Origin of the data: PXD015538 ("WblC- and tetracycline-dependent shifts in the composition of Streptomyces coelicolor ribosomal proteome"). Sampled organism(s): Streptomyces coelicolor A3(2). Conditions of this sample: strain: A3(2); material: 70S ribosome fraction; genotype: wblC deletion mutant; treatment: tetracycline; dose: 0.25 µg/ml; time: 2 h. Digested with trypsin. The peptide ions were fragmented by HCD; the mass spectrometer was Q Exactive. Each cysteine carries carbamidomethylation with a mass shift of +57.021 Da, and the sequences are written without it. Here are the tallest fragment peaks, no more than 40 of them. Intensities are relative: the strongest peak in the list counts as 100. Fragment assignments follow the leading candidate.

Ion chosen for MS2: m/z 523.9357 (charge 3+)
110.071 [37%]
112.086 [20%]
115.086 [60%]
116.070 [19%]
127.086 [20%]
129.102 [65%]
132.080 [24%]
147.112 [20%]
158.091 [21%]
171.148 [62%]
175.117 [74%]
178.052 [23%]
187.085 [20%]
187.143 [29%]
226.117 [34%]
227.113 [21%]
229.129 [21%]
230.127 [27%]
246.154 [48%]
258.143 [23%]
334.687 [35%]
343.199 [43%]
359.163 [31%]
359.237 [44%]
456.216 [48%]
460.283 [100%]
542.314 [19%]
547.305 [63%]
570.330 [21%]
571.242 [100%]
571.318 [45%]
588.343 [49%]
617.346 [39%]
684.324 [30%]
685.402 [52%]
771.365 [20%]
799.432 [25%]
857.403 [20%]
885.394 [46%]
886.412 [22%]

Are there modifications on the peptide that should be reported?
No modifications to list.

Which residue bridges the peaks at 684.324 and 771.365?
The spacing of 87.041 matches serine (S), whose residue mass is 87.032.

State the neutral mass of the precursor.
1568.785 Da, obtained as 3 × (m/z − 1.00728).

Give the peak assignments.
175.117: y1
246.154: y2
359.237: y3
460.283: y4
588.343: y5
343.199: y6(2+)
799.432: y8
359.163: b3
456.216: b4
571.242: b5
684.324: b6
771.365: b7
885.394: b9
158.091: y1-17
229.129: y2-17
570.330: y5-18
571.318: y5-17
334.687: y6-17(2+)
857.403: a9
226.117: internal PQ
258.143: internal LSG
112.086: R-17 immonium

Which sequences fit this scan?
DSRPDLSGGPQTIAR
Certainty: 0.99